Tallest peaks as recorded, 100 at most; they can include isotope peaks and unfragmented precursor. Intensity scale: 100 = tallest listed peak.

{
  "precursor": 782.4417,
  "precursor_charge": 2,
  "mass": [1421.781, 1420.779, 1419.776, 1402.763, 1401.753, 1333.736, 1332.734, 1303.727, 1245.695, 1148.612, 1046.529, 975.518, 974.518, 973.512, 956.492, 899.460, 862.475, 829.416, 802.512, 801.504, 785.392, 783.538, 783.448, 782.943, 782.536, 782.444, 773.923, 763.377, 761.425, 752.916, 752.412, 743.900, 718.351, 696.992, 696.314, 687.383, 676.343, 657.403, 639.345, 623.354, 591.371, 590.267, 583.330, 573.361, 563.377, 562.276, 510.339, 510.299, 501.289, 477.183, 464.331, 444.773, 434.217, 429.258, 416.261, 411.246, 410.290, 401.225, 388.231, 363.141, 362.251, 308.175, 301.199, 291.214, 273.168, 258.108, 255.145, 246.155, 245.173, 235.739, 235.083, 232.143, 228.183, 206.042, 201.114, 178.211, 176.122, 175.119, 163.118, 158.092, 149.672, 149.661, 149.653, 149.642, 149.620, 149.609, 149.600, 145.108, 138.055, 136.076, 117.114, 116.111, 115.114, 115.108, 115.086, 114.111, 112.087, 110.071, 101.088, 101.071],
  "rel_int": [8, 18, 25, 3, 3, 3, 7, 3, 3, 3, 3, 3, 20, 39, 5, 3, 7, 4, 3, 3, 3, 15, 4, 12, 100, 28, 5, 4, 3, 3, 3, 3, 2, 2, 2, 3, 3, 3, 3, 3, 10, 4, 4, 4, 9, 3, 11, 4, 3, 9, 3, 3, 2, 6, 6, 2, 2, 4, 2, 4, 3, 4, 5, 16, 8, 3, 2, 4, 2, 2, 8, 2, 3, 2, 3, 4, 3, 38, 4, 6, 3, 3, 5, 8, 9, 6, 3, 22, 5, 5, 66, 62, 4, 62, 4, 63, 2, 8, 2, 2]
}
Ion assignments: 175.119 = y1, 416.261 = y3, 676.343 = y5, 763.377 = y6, 973.512 = y8, 1245.695 = y9, 623.354 = y9²⁺, 1332.734 = y10, 232.143 = b1, 591.371 = b3, 801.504 = b5, 444.773 = b6²⁺, 510.299 = b7²⁺, 1148.612 = b8, 158.092 = y1-NH3, 956.492 = y8-NH3, 573.361 = b3-H2O, 501.289 = b7-H2O²⁺, 563.377 = a3, 773.923 = p-NH3²⁺, 782.444 = p²⁺, 101.071 = imm(Q), 112.087 = imm(R-NH3), 145.108 = intact tag, 114.111 = reporter, 115.108 = reporter, 115.114 = reporter, 116.111 = reporter, 117.114 = reporter, 176.122 = y1 isotope, 782.943 = p²⁺ isotope, 783.448 = p²⁺ 2nd isotope, 802.512 = b5 isotope, 974.518 = y8 isotope, 975.518 = y8 2nd isotope, 1333.736 = y10 isotope
Potential peptides:
  [iTRAQ4plex]-SSK[iTRAQ4plex]PLSMEQLR, probability 0.99
Source protein: Beta-galactosidase (Gm1110, Q0Q237) | Protein's organism: Mus musculus | Order taken from the database: P4-L5, Q9-L10

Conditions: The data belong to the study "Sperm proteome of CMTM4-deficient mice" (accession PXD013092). Organism: Mus musculus. The digesting enzyme was trypsin. Acquisition was done on Q Exactive.